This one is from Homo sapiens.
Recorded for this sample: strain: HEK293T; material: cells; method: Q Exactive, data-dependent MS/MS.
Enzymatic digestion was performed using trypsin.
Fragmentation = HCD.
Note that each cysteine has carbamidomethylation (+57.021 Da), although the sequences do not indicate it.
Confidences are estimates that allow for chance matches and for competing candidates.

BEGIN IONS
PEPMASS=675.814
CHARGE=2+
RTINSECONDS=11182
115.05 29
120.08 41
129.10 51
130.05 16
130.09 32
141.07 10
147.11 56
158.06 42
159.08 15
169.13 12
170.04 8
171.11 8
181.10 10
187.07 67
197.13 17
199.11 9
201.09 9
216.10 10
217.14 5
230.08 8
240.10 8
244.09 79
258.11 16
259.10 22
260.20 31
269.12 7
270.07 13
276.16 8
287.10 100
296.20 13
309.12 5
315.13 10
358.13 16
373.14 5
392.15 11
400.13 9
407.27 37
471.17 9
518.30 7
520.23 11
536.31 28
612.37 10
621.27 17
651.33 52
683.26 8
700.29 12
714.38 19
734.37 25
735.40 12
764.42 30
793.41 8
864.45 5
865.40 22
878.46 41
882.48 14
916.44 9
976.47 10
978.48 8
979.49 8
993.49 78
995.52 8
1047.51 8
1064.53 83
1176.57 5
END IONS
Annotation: y1 147.11, y2 260.20, y3 407.27, y4 536.31, y5 651.33, y6 764.42, y7 878.46, y8 993.49, y9 1064.53, b2 158.06, b3 287.10, b4 358.13, b7 700.29, y1-H2O 129.10, y1-NH3 130.09, y4-H2O 518.30, y8-NH3 976.47, b7-NH3 683.26, a3 259.10, int(GE-CO) 159.08, int(GE) 187.07, int(EA) 201.09, int(DN) 230.08, int(GEA-H2O) 240.10, int(GEA) 258.11, int(GEAD) 373.14, int(DEF) 392.15, F immonium 120.08
Suggested sequence: (carb)-GGEADNLDEFLK, probability 99%
Modified residues: carbamylation on the N-terminus | Molecular formula: C57H87N15O23 | Explained intensity: 66% | Bond coverage: 10 of 11 | Protein: Double-strand-break repair protein rad21 homolog (RAD21, O60216) | Protein positions: 407-418 | Protein's organism: Homo sapiens | Stretches of unproven order: G1-G2
Probable second peptide in the scan: STKPVVFSPTLMLTDEEK [z=3] - y2 276.16, y4 520.23, b6 612.37, y5 621.27, y7 865.40, y8 978.48